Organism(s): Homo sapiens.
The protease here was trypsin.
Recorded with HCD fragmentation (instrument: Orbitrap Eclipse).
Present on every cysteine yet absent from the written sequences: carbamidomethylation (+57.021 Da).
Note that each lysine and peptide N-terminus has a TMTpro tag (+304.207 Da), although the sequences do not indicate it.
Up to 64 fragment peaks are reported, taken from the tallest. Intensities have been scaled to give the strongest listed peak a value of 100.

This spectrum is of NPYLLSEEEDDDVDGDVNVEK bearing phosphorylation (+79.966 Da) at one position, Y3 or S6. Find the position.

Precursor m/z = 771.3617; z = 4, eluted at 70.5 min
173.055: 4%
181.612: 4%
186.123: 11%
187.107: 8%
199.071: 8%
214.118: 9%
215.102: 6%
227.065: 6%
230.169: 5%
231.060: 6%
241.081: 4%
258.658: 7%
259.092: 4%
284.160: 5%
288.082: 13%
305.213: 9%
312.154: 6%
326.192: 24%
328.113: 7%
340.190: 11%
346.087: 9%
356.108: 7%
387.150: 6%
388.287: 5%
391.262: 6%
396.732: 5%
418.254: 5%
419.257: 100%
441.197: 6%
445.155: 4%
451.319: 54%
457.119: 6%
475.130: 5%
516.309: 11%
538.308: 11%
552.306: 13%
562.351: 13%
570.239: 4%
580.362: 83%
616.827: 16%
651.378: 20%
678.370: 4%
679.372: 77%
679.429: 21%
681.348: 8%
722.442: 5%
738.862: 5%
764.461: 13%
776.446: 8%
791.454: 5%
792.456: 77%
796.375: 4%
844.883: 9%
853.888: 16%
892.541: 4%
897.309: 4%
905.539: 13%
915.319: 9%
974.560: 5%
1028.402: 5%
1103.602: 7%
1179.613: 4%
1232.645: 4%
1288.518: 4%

The modification is on S6: NPYLLS[Phospho]EEEDDDVDGDVNVEK. Placement on S6 fits b3 at 679.372, b4 at 792.456 and b5 at 905.539; placement on Y3 does not.

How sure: almost certain, 99%
Labelled peaks: 451.319 [y1]; 580.362 [y2]; 679.429 [y3]; 892.541 [y5]; 1179.613 [y8]; 419.257 [b1]; 516.309 [b2]; 679.372 [b3]; 792.456 [b4]; 905.539 [b5]; 562.351 [y2-H2O]; 776.446 [y4-NH3]; 974.560 [b6-H3PO4]; 1103.602 [b7-H3PO4]; 1232.645 [b8-H3PO4]; 391.262 [a1]; 651.378 [a3]; 764.461 [a4]; 173.055 [int DG]; 186.123 [int VN-CO]; 187.107 [int DV-CO]; 214.118 [int VN]; 215.102 [int DV]; 231.060 [int DD]; 241.081 [int EE-H2O]; 259.092 [int EE]; 288.082 [int DGD]; 346.087 [int DDD]; 387.150 [int DVDG]; 445.155 [int DDDV]; 475.130 [int EDDD]; 305.213 [cleaved tag]